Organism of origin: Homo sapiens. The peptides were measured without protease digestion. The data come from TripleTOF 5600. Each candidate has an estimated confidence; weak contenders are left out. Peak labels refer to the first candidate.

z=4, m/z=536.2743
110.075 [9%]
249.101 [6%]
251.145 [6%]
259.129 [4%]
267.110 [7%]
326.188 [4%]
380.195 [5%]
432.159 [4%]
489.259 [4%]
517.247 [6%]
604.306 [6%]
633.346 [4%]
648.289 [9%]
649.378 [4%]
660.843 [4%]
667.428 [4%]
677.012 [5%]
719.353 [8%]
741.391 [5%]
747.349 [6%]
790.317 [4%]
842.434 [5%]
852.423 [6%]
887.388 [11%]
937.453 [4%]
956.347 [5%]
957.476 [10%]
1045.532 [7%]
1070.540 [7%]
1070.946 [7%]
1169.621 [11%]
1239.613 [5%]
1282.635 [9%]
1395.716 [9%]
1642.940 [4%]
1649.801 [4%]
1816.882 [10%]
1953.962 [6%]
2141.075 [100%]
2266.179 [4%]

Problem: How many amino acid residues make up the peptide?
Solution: Peptide length = 18 residues.

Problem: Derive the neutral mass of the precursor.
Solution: Result 2141.068 Da; calc: (m/z − 1.00728) × 4.

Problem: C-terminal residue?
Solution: It is glycine (G).

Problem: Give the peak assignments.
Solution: 251.145 is b2, 259.129 is b4^2, 326.188 is y3, 380.195 is b3, 489.259 is a4, 517.247 is b4, 648.289 is b5, 677.012 is y17^3, 719.353 is a6, 747.349 is b6, 842.434 is b7-18, 937.453 is y16-18^2, 1282.635 is y11, 1395.716 is y12, 1816.882 is b15, 1953.962 is b16

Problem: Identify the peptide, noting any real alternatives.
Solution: IHEHMVITDRIENIDHLG (almost certain, 99%)

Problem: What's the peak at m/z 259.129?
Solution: For m/z 259.129, the assignment is b4^2: the first 4 residues (IHEH), charge 2+.

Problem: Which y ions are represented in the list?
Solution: y3, y11, y12 and y17.

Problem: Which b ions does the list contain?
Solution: b2, b3, b4, b5, b6, b15 and b16.

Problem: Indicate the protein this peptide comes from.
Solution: Integral membrane protein 2B (ITM2B, Q9Y287), residues 199 to 216.